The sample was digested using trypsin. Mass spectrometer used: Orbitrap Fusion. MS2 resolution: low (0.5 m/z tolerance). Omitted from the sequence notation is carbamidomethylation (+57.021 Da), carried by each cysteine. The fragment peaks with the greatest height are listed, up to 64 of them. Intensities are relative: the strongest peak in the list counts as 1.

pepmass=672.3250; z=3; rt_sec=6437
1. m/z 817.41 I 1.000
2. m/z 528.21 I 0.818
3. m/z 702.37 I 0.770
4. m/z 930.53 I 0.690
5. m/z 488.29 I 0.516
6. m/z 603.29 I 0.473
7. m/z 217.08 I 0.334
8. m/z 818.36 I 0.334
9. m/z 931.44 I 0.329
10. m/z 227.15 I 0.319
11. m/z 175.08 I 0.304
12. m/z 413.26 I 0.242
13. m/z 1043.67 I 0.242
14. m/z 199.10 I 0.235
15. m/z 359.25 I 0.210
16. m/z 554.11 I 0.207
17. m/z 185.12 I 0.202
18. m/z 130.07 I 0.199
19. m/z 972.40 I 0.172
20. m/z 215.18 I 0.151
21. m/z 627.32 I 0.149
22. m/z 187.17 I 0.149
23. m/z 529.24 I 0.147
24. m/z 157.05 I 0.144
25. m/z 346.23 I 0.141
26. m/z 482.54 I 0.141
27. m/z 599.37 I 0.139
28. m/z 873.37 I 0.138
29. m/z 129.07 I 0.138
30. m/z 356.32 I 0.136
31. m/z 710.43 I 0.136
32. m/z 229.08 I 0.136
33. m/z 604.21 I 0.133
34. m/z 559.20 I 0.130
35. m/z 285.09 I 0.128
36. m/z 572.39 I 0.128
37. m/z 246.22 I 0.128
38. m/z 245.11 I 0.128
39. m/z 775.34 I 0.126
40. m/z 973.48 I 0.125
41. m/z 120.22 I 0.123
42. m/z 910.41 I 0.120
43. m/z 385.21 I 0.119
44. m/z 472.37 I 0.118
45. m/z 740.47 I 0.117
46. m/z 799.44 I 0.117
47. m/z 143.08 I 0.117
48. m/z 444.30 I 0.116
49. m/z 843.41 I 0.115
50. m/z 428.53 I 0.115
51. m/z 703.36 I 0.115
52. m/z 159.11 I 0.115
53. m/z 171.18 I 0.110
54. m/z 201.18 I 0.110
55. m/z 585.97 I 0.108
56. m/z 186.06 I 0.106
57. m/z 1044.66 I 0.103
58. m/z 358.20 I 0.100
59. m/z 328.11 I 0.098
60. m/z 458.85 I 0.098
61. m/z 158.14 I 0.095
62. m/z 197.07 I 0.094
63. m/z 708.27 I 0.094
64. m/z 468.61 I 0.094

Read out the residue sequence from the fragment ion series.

Precursor m/z 672.3250 at 3+ works out to 2013.953 Da neutral mass.

Beginning at water plus a proton (19.018), read the y ions from the C-terminus:
y1 175.08: +156.06 = R
y2 246.22: +71.14 = A
y3 359.25: +113.03 = L/I
y4 488.29: +129.04 = E
y5 603.29: +115.00 = D
y6 702.37: +99.08 = V
y7 817.41: +115.04 = D
y8 930.53: +113.12 = L/I
y9 1043.67: +113.14 = L/I
From the last y ion up to MH+: 971.29 = unidentified residues

Here is the b series, read from the N-terminus and starting from a proton (1.007):
b2 217.08: +216.07 = tentatively D + T, or E + S, order unknown
b3 346.23: +129.15 = E
b 873.37: +527.14 = unidentified residues
b 972.40: +99.03 = V

Putting the steps together: <gap 216.07>E<gap 527.14>VLLDVDELAR. This is not a full sequence. Any L could be I.

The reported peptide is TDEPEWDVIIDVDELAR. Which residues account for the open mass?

TD accounts for the 216.07 gap (calc. 216.075).
PEWD accounts for the 527.14 gap (calc. 527.202).
Peptide mass: 2013.953 Da (calculated).

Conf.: near certain, 99%
Annotation:
m/z 175.08: y1 +R
m/z 246.22: y2 +A
m/z 359.25: y3 +L
m/z 488.29: y4 +E
m/z 603.29: y5 +D
m/z 702.37: y6 +V
m/z 817.41: y7 +D
m/z 930.53: y8 +I
m/z 1043.67: y9 +I
m/z 217.08: b2 +TD
m/z 346.23: b3 +E
m/z 873.37: b7
m/z 972.40: b8 +V
m/z 799.44: y7-H2O
m/z 199.10: b2-H2O
m/z 328.11: b3-H2O
m/z 159.11: Imm-W
m/z 604.21: y5 13C
m/z 703.36: y6 13C
m/z 818.36: y7 13C
m/z 931.44: y8 13C
m/z 973.48: b8 13C
m/z 1044.66: y9 13C